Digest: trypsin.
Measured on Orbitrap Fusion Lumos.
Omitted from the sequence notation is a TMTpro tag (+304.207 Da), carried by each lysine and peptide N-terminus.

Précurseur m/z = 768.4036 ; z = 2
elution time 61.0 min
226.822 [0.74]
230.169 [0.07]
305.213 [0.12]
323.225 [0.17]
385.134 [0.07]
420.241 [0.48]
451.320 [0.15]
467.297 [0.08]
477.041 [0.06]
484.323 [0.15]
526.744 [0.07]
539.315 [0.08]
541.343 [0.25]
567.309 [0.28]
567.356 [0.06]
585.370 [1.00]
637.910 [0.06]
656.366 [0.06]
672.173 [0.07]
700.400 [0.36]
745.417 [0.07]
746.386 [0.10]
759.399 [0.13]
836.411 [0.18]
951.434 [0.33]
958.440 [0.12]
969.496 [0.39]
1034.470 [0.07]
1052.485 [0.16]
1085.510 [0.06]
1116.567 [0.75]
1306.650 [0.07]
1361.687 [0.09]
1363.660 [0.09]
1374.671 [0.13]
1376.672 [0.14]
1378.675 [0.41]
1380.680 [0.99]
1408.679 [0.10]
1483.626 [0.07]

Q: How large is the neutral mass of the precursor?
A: Using (m/z − 1.00728) × 2, the mass is 1534.793 Da.

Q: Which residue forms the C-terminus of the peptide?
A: Arginine, R.

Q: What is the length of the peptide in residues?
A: Its length is 11 residues.

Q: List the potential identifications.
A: DFPGDDTPIVR, probability 0.99

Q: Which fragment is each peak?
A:
m/z 305.213: intact tag
m/z 385.134: PGDD internal
m/z 420.241: b(1)
m/z 467.297: y(4)-NH3
m/z 484.323: y(4)
m/z 539.315: a(2)
m/z 567.309: b(2)
m/z 567.356: y(5)-H2O
m/z 585.370: y(5)
m/z 700.400: y(6)
m/z 759.399: precursor-H2O 2+
m/z 836.411: b(5)
m/z 951.434: b(6)
m/z 969.496: y(9)
m/z 1034.470: b(7)-H2O
m/z 1052.485: b(7)
m/z 1116.567: y(10)
m/z 1361.687: b(10)

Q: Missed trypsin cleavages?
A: There are none.

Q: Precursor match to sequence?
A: The m/z should be 768.4049 in theory, so the error is -1.7 ppm.

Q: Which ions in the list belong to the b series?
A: b1, b2, b5, b6, b7 and b10.